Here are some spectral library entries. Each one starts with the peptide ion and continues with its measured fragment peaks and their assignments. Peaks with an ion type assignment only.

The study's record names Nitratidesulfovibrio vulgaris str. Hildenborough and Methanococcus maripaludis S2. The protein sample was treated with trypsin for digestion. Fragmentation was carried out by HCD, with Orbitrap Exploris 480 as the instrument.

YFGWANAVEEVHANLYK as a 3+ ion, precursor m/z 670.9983
* mz:110.072 int:7 Imm-H
* mz:120.081 int:48 Imm-F
* mz:129.103 int:17 y(1)-H2O
* mz:136.076 int:100 Imm-Y
* mz:147.113 int:11 y(1)
* mz:159.092 int:40 Imm-W
* mz:186.088 int:14 AN internal
* mz:216.115 int:10 GW-CO internal
* mz:244.109 int:21 GW internal
* mz:257.126 int:12 ANA internal
* mz:283.145 int:94 a(2)
* mz:310.177 int:13 y(2)
* mz:311.139 int:18 b(2)
* mz:368.162 int:14 b(3)
* mz:537.306 int:7 y(4)
* mz:601.309 int:13 y(10)²⁺
* mz:608.345 int:13 y(5)
* mz:636.836 int:7 y(11)²⁺
* mz:693.854 int:13 y(12)²⁺
* mz:729.378 int:24 y(13)²⁺
* mz:745.396 int:52 y(6)
* mz:842.418 int:7 y(15)-NH3²⁺
* mz:844.466 int:14 y(7)
* mz:850.936 int:29 y(15)²⁺
* mz:973.514 int:14 y(8)
* mz:1102.556 int:45 y(9)
* mz:1201.623 int:27 y(10)
* mz:1272.661 int:14 y(11)
* mz:1386.692 int:9 y(12)
Reliability: 99%

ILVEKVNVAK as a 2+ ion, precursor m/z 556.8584
* mz:129.103 int:68 y(1)-H2O
* mz:130.087 int:15 y(1)-NH3
* mz:143.119 int:16 VA-CO internal
* mz:147.114 int:23 y(1)
* mz:171.114 int:8 VA internal
* mz:199.181 int:65 a(2)
* mz:201.124 int:7 y(2)-NH3
* mz:218.151 int:18 y(2)
* mz:227.177 int:57 b(2)
* mz:394.239 int:6 y(7)²⁺
* mz:431.266 int:10 y(4)
* mz:443.774 int:39 y(8)²⁺
* mz:530.333 int:19 y(5)
* mz:658.428 int:28 y(6)
* mz:787.472 int:57 y(7)
* mz:886.542 int:100 y(8)
* mz:999.633 int:16 y(9)
Reliability: 99%